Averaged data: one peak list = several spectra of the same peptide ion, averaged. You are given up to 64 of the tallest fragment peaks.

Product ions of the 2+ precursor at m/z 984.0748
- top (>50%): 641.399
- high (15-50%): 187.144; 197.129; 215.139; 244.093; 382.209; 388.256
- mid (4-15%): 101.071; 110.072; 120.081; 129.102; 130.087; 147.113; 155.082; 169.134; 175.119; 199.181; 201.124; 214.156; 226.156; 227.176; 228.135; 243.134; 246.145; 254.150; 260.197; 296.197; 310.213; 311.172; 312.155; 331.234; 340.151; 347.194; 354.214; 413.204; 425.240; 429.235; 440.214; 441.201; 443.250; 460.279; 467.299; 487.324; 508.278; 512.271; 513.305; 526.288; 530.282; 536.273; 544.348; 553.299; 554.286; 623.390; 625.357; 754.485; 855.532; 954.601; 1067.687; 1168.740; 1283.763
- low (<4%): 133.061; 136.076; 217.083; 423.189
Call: LTLDQIN(+0.98)TLVTLPGVGALK
Conf.: high, 99%
Order taken from the database: L1-T2, L3-D4, Q5-I6
Fragment assignments: y1 at 147.113; y2 at 260.197; y3 at 331.234; y4 at 388.256; y5 at 487.324; y6 at 544.348; y7 at 641.399; y8 at 754.485; y9 at 855.532; y10 at 954.601; y11 at 1067.687; y12 at 1168.740; y13 at 1283.763; b2 at 215.139; b4 at 443.250; y1-H2O at 129.102; y1-NH3 at 130.087; b2-H2O at 197.129; b3-H2O at 310.213; b4-H2O at 425.240; b5-H2O at 553.299; b5-NH3 at 554.286; a2 at 187.144; internal PG at 155.082; internal VT at 201.124; internal N(+0.98)T at 217.083; internal VGA at 228.135; internal DQ at 244.093; internal PGV at 254.150; internal PGVG at 311.172; internal PGVGA at 382.209; internal N(+0.98)TLV at 429.235; imm. Q at 101.071

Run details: Origin (species): Escherichia coli. Dissociation method: HCD.